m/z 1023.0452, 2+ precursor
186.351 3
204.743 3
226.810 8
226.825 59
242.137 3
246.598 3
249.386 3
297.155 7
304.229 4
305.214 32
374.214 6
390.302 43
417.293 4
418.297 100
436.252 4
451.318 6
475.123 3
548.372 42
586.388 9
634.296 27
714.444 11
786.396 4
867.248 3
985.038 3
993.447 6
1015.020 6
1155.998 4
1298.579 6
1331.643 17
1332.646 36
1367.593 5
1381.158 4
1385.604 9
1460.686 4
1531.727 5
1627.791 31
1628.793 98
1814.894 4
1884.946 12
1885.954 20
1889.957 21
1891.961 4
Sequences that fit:
- (tmtpro)-IPAQPQLMLDMEQAR | very likely
Modifications: a TMTpro tag on the N-terminus | Elemental formula: C82[13C]7H150N22[15N]2O26S2 | Theoretical neutral mass: 2044.0770 Da | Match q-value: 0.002 | Precursor neutral mass: 2044.076 Da | Residues whose order the peaks leave open: P2-A3, P5-L7, M8-D10, M11-E12, Q13-R15
Annotated peaks: b(1) at 418.297, a(1) at 390.302, tag ion at 305.214, y(14) at 1627.791, y(5) at 634.296, y(11) at 1331.643, b(4) at 714.444, b(3) at 586.388, internal PAQ at 297.155, y(8) at 993.447, y(3) at 374.214

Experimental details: Digestion: trypsin. Measurements were performed with Orbitrap Fusion Lumos as the instrument.